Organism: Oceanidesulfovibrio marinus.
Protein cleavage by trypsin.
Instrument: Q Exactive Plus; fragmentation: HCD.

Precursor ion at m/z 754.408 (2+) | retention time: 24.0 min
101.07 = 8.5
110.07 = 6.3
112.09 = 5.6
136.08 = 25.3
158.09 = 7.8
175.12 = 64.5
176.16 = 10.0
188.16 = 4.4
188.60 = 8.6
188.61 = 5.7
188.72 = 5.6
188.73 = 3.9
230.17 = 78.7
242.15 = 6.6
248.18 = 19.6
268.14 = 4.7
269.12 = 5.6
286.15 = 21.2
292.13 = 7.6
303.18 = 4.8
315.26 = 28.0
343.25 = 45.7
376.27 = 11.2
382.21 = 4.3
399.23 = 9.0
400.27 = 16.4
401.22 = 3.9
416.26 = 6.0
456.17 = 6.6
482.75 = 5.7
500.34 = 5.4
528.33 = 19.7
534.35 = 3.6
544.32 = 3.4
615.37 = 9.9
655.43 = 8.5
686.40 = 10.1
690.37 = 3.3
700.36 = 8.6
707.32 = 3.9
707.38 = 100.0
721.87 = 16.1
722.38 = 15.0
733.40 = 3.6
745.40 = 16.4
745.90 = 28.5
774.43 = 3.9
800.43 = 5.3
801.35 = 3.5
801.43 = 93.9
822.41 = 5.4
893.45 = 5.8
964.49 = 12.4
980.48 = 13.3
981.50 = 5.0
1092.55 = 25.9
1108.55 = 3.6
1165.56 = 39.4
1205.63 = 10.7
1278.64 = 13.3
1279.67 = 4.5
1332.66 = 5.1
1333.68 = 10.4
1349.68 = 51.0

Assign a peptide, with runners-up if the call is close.
1. [TMT6plex]-LGQSADYQLQR | high

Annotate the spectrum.
101.07 imm(Q), 112.09 imm(R-17), 136.08 imm(Y), 158.09 y1-17, 175.12 y1, 230.17 whole tag, 242.15 QL internal, 286.15 y2-17, 292.13 YQ internal, 303.18 y2, 315.26 a1, 343.25 b1, 399.23 y3-17, 400.27 b2, 416.26 y3, 500.34 a3, 528.33 b3, 544.32 y4, 615.37 b4, 686.40 b5, 707.38 y5, 745.40 prec-18^2, 745.90 prec-17^2, 801.43 b6, 822.41 y6, 893.45 y7, 964.49 b7, 980.48 y8, 1092.55 b8, 1165.56 y10, 1205.63 b9, 1333.68 b10

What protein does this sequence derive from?
Methyl-accepting chemotaxis protein (E8L03_11560, A0ABX6NH34), residues 170 to 180 (not unique: other genes encoding it, 1).